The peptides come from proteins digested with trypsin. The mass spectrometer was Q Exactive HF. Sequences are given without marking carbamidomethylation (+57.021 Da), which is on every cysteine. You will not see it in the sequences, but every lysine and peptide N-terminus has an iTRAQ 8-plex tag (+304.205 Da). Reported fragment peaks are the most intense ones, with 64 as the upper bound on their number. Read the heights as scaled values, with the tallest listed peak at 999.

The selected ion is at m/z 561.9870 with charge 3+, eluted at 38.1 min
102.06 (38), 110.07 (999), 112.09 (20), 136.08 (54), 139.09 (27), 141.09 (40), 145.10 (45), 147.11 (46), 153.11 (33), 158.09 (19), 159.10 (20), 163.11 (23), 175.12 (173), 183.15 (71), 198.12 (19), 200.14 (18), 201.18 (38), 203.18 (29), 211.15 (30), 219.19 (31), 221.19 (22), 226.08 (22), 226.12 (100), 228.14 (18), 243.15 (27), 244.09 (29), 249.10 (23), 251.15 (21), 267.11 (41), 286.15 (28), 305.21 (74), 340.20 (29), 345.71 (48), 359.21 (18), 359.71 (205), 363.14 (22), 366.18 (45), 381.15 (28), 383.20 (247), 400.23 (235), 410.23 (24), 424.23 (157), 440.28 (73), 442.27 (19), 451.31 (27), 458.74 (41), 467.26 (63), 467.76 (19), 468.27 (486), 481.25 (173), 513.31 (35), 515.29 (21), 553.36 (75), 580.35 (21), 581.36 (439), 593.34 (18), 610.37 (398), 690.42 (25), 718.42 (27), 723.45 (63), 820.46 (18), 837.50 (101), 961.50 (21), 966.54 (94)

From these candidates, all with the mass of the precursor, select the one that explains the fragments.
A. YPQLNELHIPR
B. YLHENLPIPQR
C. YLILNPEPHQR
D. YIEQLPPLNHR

B fits best.

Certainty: 99%
Annotated peaks:
ion	m/z
y(1)	175.12
y(3)	400.23
y(4)	513.31
y(5)	610.37
y(6)	723.45
y(7)	837.50
y(8)	966.54
b(1)	468.27
b(2)	581.36
b(3)	718.42
b(3)^2	359.71
b(4)^2	424.23
b(5)	961.50
b(5)^2	481.25
y(1)-17	158.09
y(2)-17	286.15
y(3)-17	383.20
y(5)-17	593.34
y(7)-17	820.46
a(1)	440.28
a(2)	553.36
a(3)	690.42
internal-LP-28	183.15
internal-PQ-28	198.12
internal-NL-28	200.14
internal-LP	211.15
internal-EN-18	226.08
internal-PQ	226.12
internal-NL	228.14
internal-EN	244.09
internal-HE-18	249.10
internal-LH	251.15
internal-HE	267.11
internal-HEN-18	363.14
internal-HEN	381.15
imm E	102.06
imm H	110.07
imm R-17	112.09
imm Y	136.08